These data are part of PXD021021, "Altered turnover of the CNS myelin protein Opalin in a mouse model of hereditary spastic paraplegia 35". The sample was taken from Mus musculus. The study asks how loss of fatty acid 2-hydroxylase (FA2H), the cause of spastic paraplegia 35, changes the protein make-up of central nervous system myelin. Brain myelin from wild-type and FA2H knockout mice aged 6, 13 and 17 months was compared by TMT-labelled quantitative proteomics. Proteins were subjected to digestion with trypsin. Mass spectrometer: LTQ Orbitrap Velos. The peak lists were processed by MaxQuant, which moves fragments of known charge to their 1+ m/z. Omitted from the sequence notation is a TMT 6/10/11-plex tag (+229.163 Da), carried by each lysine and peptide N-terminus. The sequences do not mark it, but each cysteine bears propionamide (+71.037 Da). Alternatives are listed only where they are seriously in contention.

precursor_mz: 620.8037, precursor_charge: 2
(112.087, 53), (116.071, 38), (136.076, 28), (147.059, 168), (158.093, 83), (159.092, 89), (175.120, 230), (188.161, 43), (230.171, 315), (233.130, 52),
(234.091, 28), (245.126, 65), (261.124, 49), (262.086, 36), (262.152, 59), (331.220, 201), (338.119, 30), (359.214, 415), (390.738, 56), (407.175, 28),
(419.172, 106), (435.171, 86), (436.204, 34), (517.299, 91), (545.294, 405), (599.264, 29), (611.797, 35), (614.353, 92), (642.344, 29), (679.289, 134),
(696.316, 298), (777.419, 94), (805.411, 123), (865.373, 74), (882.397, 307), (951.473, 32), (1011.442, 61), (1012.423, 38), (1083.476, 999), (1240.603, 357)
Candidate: EWPYCSR 99%
Modifications: only the fixed ones
Formula: C53[13C]4H82N13[15N]O15S
Calculated mass: 1239.5909 Da
Precursor error: +1.5 ppm
Backbone bonds with an ion: 6 of 6
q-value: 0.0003
Taxon: Mus musculus
Residues the ladder does not order: none
Identified fragments:
175.120	y1
262.152	y2
436.204	y3
599.264	y4
696.316	y5
882.397	y6
359.214	b1
545.294	b2
642.344	b3
805.411	b4
158.093	y1-NH3
245.126	y2-NH3
419.172	y3-NH3
679.289	y5-NH3
865.373	y6-NH3
331.220	a1
517.299	a2
614.353	a3
777.419	a4
611.797	parent-H2O²⁺
1240.603	parent
233.130	int. PY-CO
234.091	int. CS-CO
261.124	int. PY
262.086	int. CS
338.119	int. YC
435.171	int. PYC
112.087	Imm-R-NH3
136.076	Imm-Y
159.092	Imm-W
230.171	cleaved tag